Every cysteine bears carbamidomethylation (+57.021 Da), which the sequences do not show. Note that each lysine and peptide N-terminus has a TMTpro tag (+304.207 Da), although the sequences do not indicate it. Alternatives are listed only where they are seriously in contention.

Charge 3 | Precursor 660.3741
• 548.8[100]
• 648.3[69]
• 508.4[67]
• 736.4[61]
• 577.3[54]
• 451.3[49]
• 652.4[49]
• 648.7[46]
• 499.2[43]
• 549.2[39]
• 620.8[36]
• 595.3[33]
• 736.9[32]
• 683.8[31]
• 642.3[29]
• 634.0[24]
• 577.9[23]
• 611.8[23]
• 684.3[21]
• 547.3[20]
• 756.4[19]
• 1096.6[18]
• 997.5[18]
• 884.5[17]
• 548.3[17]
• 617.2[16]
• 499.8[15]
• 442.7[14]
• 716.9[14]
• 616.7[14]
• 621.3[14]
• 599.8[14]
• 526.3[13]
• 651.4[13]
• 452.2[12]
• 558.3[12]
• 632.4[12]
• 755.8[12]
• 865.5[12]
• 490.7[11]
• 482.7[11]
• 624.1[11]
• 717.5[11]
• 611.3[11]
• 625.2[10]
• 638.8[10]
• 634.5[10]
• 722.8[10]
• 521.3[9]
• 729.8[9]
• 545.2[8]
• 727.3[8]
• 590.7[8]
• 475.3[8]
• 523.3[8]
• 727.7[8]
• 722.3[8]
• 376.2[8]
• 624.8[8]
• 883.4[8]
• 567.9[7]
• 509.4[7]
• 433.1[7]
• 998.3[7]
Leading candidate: GEFVFLVGSSGSGK (0.99)
Molecular formula: C78[13C]14H145N17[15N]4O26; Calculated mass: 1978.1021 Da; Bond coverage: 9 of 13; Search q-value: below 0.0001; Source protein: Cell division ATP-binding protein FtsE (ftsE, A0A291Q9H3); Protein positions: 29-42; Order not fixed by the main ion series: G1-F5
Fragment matches: 442.7 y7^2+ or b5^2+, 451.3 y1, 452.2 y1 M+1, 508.4 y2, 509.4 y2 M+1, 549.2 b7^2+, 577.3 b8^2+, 595.3 y3, 611.8 b9-H2O^2+, 620.8 b9^2+, 652.4 y4, 683.8 b11-H2O^2+, 722.3 y5-NH3, 736.4 b12^2+, 755.8 b13-H2O^2+, 865.5 y7-H2O, 883.4 y7, 884.5 b5, 997.5 b6, 998.3 b6 M+1, 1096.6 b7

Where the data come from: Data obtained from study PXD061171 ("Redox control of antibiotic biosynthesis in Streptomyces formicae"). Sample: Streptomyces formicae. Sample conditions: material: whole-cell biomass; medium: SFM agar; time: 5 days growth. Proteolysis: trypsin. The instrument was Orbitrap Eclipse, and the fragmentation method was CID. Fragment tolerance: 0.5 m/z.